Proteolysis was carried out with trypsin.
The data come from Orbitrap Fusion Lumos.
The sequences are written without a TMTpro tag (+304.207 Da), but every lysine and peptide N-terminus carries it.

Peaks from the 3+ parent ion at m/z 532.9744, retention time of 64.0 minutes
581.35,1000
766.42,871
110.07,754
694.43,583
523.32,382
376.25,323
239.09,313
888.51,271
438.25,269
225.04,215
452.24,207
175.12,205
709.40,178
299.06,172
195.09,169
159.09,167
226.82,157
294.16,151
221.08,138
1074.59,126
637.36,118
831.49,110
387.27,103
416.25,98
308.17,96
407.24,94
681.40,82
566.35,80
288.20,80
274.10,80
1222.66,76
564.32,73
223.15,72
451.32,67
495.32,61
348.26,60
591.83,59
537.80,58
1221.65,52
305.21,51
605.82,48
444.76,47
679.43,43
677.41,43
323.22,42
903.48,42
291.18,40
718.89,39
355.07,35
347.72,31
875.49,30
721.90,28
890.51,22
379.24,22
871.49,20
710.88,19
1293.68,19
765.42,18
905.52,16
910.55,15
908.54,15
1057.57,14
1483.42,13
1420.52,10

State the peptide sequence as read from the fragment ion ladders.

With a charge of 3+, the precursor at m/z 532.9744 amounts to 1595.901 Da as a neutral molecule.

For the y series, read from the C-terminus and start from water plus a proton (19.018):
y1 175.12: +156.10 = R
y2 288.20: +113.08 = L/I
y3 387.27: +99.07 = V
y5 581.35: +194.08 = a gap consistent with G + H
y6 694.43: +113.08 = L/I
y7 831.49: +137.06 = H
y8 888.51: +57.02 = G
y9 1074.59: +186.08 = W
y10 1221.65: +147.06 = F
Taking the last y ion from MH+ leaves 375.26 = A with the terminal +304.21

b ions read from the N-terminal end; the starting point is a proton (1.007):
b1 376.25: +375.24 = A with the terminal +304.21
b2 523.32: +147.07 = F
b3 709.40: +186.08 = W
b4 766.42: +57.02 = G
b5 903.48: +137.06 = H

These singly charged ions give only part of the sequence: AFWGHL[194.08 Da]VLR. Any L could be I.

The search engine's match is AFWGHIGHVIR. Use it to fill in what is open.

194.08: GH, 194.080 by calculation
Whole peptide: calculated 1595.901 Da, measured 1595.901.

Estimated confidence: 99%
Ions assigned: 175.12: y1, 288.20: y2, 387.27: y3, 581.35: y5, 291.18: y5(2+), 694.43: y6, 347.72: y6(2+), 831.49: y7, 416.25: y7(2+), 888.51: y8, 444.76: y8(2+), 1074.59: y9, 537.80: y9(2+), 1221.65: y10, 376.25: b1, 523.32: b2, 709.40: b3, 766.42: b4, 903.48: b5, 452.24: b5(2+), 605.82: b8(2+), 564.32: y5-NH3, 677.41: y6-NH3, 871.49: y8-NH3, 1057.57: y9-NH3, 348.26: a1, 495.32: a2, 681.40: a3, 875.49: a5, 195.09: int. GH, 294.16: int. GHV, 308.17: int. GHI, 407.24: int. IGHV, 110.07: imm. H, 159.09: imm. W, 305.21: whole tag, 1222.66: y10 iso1